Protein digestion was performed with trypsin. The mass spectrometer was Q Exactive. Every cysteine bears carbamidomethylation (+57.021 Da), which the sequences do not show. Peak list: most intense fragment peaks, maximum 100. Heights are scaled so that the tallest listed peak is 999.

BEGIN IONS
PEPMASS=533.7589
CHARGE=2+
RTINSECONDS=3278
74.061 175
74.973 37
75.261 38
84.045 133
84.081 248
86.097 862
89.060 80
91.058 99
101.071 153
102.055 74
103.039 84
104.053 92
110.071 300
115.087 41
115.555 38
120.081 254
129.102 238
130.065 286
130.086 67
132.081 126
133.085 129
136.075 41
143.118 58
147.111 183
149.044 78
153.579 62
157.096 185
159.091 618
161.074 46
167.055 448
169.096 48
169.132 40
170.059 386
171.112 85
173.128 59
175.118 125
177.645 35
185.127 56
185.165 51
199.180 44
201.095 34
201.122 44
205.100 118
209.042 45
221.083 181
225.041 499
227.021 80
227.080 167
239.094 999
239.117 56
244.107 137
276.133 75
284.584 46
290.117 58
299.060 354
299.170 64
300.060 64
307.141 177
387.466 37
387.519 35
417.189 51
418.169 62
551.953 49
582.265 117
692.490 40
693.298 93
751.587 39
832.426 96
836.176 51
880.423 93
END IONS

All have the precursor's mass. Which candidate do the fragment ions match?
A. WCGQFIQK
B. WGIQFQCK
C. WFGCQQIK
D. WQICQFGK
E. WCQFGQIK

(B)
Totals of matched b and y ions: 2 for A, 5 for B, 2 for C, 2 for D and 2 for E.

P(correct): 0.99
Annotated peaks:
84.045  imm Q-NH3
84.081  imm K-NH3
86.097  imm L/I
101.071  imm Q
120.081  imm F
129.102  y1-H2O
130.086  y1-NH3
147.111  y1
159.091  imm W
244.107  b2
290.117  y2-NH3
299.170  GIQ internal
307.141  y2
417.189  y3-H2O
418.169  y3-NH3
582.265  y4
693.298  y5-NH3
880.423  y7